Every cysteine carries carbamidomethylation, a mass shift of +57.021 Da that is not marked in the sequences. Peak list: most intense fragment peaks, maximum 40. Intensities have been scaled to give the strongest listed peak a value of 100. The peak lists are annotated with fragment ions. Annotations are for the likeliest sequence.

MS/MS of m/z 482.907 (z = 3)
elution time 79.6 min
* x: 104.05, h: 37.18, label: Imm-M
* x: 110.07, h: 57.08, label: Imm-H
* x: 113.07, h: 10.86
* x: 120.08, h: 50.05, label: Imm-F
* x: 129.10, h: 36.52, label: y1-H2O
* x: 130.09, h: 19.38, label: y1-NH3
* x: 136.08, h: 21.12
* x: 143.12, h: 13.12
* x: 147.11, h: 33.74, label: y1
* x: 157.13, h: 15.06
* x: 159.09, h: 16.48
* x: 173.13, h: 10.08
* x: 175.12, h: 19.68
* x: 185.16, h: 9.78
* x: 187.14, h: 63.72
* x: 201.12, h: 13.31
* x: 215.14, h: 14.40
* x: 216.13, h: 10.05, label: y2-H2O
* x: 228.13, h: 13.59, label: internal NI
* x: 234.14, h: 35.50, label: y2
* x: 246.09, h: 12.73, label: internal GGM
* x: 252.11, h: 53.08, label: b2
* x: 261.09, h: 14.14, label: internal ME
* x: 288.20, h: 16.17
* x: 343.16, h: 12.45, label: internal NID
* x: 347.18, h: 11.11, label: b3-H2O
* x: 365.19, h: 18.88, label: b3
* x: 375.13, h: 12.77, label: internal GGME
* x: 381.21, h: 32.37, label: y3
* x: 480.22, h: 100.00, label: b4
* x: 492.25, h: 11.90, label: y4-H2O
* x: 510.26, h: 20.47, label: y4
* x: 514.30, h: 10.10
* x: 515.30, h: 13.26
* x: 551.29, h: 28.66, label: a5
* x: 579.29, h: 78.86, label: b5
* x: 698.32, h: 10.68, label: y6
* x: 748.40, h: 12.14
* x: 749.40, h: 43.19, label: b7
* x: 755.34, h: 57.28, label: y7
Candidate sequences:
1. HNIDVLGGMEFSK: very strong, 99%
Mods: none
Chemical formula: C63H99N17O20S
Matched intensity: 76%
Backbone bonds with an ion: 10 of 12
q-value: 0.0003
Neutral mass: 1445.699 Da

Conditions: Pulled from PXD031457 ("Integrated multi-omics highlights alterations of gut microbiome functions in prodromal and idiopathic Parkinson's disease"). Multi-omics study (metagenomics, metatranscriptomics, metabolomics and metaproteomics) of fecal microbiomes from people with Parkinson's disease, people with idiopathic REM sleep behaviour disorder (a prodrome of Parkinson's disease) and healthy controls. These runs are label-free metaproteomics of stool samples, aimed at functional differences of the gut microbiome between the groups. Conditions of this sample: organism: human gut metagenome; material: feces. Peptides were generated by digestion with trypsin. Instrument used: Q Exactive HF.